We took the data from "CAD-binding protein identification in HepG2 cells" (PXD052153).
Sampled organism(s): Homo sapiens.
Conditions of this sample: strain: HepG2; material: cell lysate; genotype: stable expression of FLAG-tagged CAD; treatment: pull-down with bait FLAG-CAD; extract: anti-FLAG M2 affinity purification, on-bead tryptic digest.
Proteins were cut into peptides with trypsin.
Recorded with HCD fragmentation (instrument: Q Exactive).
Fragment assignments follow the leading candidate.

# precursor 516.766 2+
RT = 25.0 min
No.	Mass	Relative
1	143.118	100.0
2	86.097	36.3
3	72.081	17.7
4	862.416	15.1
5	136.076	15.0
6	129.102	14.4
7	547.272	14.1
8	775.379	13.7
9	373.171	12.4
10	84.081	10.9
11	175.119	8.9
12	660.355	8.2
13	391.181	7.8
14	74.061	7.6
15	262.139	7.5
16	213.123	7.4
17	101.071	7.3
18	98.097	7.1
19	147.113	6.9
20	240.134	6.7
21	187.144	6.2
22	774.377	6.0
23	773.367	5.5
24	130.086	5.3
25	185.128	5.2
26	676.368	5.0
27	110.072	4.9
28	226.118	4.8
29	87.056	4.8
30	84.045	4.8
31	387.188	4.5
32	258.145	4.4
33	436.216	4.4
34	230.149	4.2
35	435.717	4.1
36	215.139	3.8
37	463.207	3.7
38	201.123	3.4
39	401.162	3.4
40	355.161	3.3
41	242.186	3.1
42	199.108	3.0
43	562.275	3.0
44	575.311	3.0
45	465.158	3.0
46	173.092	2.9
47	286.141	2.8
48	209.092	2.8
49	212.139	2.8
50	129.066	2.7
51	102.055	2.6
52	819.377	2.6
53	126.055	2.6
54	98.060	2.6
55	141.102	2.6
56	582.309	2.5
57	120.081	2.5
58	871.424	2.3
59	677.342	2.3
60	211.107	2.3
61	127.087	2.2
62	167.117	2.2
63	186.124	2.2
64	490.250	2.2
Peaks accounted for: 72.08 imm V, 84.05 imm E-H2O, 84.08 imm K-NH3, 86.10 imm L/I, 102.06 imm E, 129.10 y1-H2O, 130.09 y1-NH3, 143.12 a1, 147.11 y1, 230.15 a2, 240.13 b2-H2O, 258.15 b2, 262.14 y2, 286.14 internal DIG, 355.16 b3-H2O, 373.17 b3, 391.18 y3, 490.25 y4, 547.27 y5, 660.36 y6, 775.38 y7, 862.42 y8
Match: [+57.0215]-LSDIGVEDK
Confidence: probable
Modified residues: carbamidomethylation on the N-terminus
Calculated monoisotopic mass: 1031.5135 Da
Explained intensity: 63%
Bonds covered: 8 of 8
Protein match: Zinc finger protein 503 (ZNF503, Q96F45)
Position in protein: 164-172
Species: Homo sapiens
Observed mass: 1031.517 Da
Residues whose order the peaks leave open: none